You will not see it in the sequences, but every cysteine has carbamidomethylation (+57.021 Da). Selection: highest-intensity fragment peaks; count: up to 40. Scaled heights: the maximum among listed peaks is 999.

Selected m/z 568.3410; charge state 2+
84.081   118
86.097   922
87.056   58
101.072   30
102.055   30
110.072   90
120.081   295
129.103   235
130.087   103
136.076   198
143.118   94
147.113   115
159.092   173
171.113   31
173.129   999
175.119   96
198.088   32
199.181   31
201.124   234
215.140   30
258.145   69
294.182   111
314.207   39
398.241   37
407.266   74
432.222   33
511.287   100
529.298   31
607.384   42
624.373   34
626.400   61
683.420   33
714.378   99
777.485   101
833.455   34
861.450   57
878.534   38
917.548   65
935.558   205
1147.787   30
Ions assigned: y1 = 147.113, y2 = 294.182, y3 = 407.266, y5 = 607.384, y7 = 777.485, y8 = 878.534, y9 = 935.558, b2 = 201.124, b3 = 258.145, b6 = 529.298, y1-H2O = 129.103, y1-NH3 = 130.087, y9-H2O = 917.548, b6-H2O = 511.287, a2 = 173.129, int LG-CO = 143.118, int LG = 171.113, int LSL = 314.207, Imm-K-NH3 = 84.081, Imm-L/I = 86.097, Imm-F = 120.081
Possible sequences:
* SLGTGLSLLFK: confident, 99%
PTMs: none
Theoretical neutral mass: 1134.6649 Da
Share of listed intensity explained: 77%
Precursor neutral mass: 1134.667 Da

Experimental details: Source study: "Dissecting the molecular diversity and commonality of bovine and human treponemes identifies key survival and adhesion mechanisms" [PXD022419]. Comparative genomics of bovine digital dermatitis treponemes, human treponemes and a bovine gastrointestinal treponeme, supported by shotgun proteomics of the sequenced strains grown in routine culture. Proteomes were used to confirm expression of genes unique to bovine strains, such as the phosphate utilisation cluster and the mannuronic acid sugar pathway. Conditions of this sample: organism: Treponema phagedenis; material: cell pellet. Proteolytic enzyme: trypsin. The peptides were measured on Q Exactive.